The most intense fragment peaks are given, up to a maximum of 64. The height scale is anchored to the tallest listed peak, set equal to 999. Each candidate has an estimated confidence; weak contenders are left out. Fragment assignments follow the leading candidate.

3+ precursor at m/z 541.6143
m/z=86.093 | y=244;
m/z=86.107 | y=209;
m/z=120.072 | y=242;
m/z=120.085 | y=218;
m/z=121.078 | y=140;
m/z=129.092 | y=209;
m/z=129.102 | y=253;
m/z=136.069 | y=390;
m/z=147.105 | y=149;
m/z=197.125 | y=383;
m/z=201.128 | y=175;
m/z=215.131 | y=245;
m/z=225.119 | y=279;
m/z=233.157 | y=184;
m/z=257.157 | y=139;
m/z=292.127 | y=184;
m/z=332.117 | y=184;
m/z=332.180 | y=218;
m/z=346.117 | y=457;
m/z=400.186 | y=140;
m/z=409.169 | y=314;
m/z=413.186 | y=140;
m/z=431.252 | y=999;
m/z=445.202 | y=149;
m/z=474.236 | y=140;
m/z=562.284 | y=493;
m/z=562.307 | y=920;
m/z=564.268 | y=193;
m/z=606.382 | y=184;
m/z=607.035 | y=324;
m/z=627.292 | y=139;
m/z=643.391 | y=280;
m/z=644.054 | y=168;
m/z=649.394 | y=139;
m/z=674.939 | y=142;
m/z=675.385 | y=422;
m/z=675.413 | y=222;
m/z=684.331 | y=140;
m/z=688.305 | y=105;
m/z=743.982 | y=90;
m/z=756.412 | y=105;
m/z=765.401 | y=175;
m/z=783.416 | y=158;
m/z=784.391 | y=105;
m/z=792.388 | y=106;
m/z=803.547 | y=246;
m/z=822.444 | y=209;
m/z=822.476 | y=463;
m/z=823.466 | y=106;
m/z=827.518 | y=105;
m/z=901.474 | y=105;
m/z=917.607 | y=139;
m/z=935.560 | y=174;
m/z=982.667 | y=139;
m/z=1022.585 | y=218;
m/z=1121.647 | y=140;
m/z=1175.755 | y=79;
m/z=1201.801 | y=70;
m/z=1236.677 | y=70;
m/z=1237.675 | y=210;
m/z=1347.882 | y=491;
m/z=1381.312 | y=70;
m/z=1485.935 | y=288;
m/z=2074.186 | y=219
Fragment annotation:
m/z 129.10: a2
m/z 562.31: y4
m/z 675.39: y5
m/z 688.31: b7
m/z 783.42: y13 2+
m/z 822.44: y6
m/z 935.56: y7
m/z 1022.59: y8
m/z 1121.65: y9
m/z 1236.68: y10
Candidate peptides: {"GVTEDVSLFIM[Carbamidomethyl]NLK": 0.35, "GVTEDVSLFIMNLK[Carbamidomethyl]": 0.25}
The site of the modification is ambiguous.

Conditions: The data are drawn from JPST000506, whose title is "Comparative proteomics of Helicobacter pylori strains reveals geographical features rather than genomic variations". Sample conditions: organism: Helicobacter pylori. Enzymatic digestion was performed using trypsin.